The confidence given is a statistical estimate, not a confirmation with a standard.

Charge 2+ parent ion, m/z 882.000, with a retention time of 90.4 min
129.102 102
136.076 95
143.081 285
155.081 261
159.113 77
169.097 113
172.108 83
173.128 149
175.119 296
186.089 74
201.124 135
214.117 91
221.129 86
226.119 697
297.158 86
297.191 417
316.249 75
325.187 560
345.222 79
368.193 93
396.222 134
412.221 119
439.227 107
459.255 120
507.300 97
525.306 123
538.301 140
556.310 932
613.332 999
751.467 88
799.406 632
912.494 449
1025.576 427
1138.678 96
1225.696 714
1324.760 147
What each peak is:
459.26  y5
556.31  y6
613.33  y7
799.41  y8
912.49  y9
1025.58  y10
1225.70  y12
1324.76  y13
143.08  b2
214.12  b3
368.19  b5
439.23  b6
538.30  b7
129.10  y1-H2O
155.08  int PG
169.10  int AP
173.13  int SI-CO
201.12  int SI
226.12  int APG
297.16  int AAPG
325.19  int PGAV
412.22  int PGAVS
525.31  int PGAVSI
Top candidate: AAAPGAVSIILWGPPGTGK
Confidence: very high
Could also be: none
Chemical formula: C82H131N21O22 | Bond coverage: 11 of 18 | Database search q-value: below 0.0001 | Observed mass: 1761.985 Da

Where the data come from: The biological source of the sample is Microbacterium sp. Sample conditions: strain: HG3. The protein sample was treated with trypsin for digestion. Which instrument? Q Exactive HF.